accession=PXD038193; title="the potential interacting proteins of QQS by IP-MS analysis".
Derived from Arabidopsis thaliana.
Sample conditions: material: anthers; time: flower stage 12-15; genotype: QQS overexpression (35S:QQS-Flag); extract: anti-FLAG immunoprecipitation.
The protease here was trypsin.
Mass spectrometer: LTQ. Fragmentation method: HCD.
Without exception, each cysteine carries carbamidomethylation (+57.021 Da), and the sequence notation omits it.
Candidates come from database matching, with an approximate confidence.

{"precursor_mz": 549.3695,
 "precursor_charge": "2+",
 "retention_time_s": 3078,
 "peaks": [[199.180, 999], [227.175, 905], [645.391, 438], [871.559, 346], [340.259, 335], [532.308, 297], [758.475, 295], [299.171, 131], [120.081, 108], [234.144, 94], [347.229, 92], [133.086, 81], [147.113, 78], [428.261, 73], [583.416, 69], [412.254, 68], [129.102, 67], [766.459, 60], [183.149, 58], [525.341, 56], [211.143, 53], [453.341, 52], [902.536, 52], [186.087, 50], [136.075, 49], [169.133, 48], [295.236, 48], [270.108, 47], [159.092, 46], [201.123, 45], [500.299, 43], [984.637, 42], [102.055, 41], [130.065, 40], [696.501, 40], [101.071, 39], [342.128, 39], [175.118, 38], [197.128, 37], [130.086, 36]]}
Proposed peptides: {"LLLILGQLSK": 0.99}
Calculated monoisotopic mass: 1096.7220 Da
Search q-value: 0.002
Residues the ladder does not order: G6-Q7
Marked peaks: 147.113 y1 +K, 234.144 y2 +S, 347.229 y3 +L, 532.308 y5 +GQ, 645.391 y6 +L, 758.475 y7 +I, 871.559 y8 +L, 984.637 y9 +L, 227.175 b2 +LL, 340.259 b3 +L, 453.341 b4 +I, 129.102 y1-H2O, 130.086 y1-NH3, 199.180 a2, 186.087 internal GQ, 201.123 internal LS, 299.171 internal LGQ, 412.254 internal ILGQ, 101.071 Imm-Q